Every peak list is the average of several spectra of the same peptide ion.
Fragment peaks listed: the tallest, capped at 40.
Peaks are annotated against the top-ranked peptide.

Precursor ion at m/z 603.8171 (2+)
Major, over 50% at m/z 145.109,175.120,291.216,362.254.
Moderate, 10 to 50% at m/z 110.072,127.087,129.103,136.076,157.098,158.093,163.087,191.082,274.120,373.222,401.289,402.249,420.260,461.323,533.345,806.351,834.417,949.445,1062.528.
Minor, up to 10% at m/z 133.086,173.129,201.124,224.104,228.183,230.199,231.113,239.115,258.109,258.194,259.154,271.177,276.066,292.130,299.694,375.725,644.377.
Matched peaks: 175.120: y(1) +R; 401.289: y(3) +II; 834.417: y(7); 949.445: y(8) +D; 258.194: b(1) +(itraq4)-L; 373.222: b(2) +D; 806.351: b(6); 158.093: y(1)-17; 271.177: y(2)-17; 230.199: a(1); 402.249: a(3); 145.109: whole tag
Putative peptide: (itraq4)-LDGTC(cam)DIIR
Probability correct: 99%
PTMs: an iTRAQ 4-plex tag on the N-terminus and carbamidomethylation on C5; Molecular formula: C47[13C]3H87N14[15N]O17S; Share of listed intensity explained: 36%; Residues the ladder does not order: G3-D6

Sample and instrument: This sample is of Plasmodium falciparum origin. Fragmentation | HCD.